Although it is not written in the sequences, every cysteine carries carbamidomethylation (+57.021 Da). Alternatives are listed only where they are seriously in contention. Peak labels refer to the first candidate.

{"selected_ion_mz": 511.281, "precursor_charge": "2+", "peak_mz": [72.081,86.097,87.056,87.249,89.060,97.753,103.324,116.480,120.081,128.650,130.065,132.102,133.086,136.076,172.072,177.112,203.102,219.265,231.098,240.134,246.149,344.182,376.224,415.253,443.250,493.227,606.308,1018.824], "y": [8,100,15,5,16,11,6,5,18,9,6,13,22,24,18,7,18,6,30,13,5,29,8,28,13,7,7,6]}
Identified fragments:
mz,ion
132.102,y1
246.149,y2
231.098,b2
344.182,b3
443.250,b4
606.308,b5
203.102,a2
415.253,a4
172.072,int GN
376.224,int IVY
72.081,imm(V)
86.097,imm(L/I)
87.056,imm(N)
136.076,imm(Y)
Putative IDs:
1. TEIVYLGNL [99%]
Modifications: none; Chemical formula: C47H76N10O15; Share of listed intensity explained: 70%; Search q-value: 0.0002

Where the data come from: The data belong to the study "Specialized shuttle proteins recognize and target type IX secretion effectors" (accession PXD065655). The sample originates from Flavobacterium johnsoniae. Recorded for this sample: strain: CJ1827 (streptomycin-resistant derivative of ATCC 17061); material: cell lysate; medium: Casitone Yeast Extract (CYE); extract: anti-GFP co-immunoprecipitation after DSSO cross-linking. Proteins were proteolysed with trypsin. Mass spectrometer used: Q Exactive Plus. Fragments with a clear isotope pattern were recalculated as singly charged ions.